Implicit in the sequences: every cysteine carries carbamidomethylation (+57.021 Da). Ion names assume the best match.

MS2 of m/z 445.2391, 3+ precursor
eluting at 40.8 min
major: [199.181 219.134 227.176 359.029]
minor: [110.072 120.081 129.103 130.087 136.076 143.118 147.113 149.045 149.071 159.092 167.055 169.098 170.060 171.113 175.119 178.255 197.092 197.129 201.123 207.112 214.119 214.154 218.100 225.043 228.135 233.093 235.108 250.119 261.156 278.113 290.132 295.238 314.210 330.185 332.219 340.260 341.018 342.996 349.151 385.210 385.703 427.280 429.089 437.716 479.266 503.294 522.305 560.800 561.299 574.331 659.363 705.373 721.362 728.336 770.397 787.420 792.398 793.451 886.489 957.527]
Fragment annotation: 175.12 y1 +R | 522.31 y4 +SFL | 659.36 y5 +H | 330.19 y5^2 | 787.42 y6 +Q | 886.49 y7 +V | 957.53 y8 +A | 479.27 y8^2 | 560.80 y9^2 +Y | 214.12 b2 +VN | 770.40 y6-NH3 | 385.21 y6-H2O^2 | 385.70 y6-NH3^2 | 197.09 b2-NH3 | 110.07 H immonium | 120.08 F immonium | 136.08 Y immonium | 561.30 y9^2 isotope
Best match: VNYAVQHSFLR [very high]
Modifications: none
Theoretical neutral mass: 1332.6939 Da
Mass error: +1.2 ppm
Share of listed intensity explained: 16%
Bonds covered: 7 of 10
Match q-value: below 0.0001
Neutral mass: 1332.695 Da

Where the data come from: Sample source (organism): Moorella thermoacetica ATCC 39073. The sample: strain: ATCC 39073. Proteolysis was carried out with trypsin. Setup: Orbitrap Fusion Lumos, HCD.